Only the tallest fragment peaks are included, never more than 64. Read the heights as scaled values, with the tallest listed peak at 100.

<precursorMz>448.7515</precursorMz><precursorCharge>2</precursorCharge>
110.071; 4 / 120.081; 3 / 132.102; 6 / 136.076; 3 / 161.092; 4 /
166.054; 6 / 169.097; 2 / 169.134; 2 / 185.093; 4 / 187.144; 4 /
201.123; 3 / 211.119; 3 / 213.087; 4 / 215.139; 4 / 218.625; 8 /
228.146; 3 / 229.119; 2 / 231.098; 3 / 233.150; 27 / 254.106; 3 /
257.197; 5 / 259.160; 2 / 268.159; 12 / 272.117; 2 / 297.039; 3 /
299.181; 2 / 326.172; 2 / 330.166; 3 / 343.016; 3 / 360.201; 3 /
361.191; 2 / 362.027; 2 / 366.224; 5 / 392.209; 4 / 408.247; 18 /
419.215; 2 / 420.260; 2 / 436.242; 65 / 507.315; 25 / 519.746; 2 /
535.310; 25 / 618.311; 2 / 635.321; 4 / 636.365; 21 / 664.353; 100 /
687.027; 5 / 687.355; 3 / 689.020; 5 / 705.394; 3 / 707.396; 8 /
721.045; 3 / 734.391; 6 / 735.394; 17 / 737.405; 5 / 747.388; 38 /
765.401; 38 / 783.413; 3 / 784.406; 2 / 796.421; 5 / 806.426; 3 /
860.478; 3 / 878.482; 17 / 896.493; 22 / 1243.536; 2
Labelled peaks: 110.071: immonium H, 132.102: y(1), 201.123: VE-CO internal, 211.119: b(2)-NH3, 213.087: ET-H2O internal, 215.139: y(2)-H2O, 218.625: b(4)++, 228.146: b(2), 229.119: VE internal, 231.098: ET internal, 233.150: y(2), 268.159: b(5)++, 299.181: b(3), 330.166: VET internal, 408.247: a(4), 419.215: b(4)-NH3, 436.242: b(4), 507.315: a(5), 535.310: b(5), 664.353: b(6), 737.405: a(7), 747.388: b(7)-H2O, 765.401: b(7), 896.493: prec
Call: ARAHVETL, 0.99
Modifications: none
Formula: C38H65N13O12
Precursor mass error: +1.0 ppm
Share of listed intensity explained: 70%
Bonds covered: 6 of 7
Protein: Apolipoprotein A-I (APOA1, P15497)
Protein's organism: Bos taurus
Precursor neutral mass: 895.488 Da
Order not fixed by the main ion series: A1-R2

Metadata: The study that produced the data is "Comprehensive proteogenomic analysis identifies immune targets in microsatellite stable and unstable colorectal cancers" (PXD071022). The analysed material came from Homo sapiens. Proteolytic digestion was not part of the sample preparation. For these measurements the instrument was Orbitrap Ascend.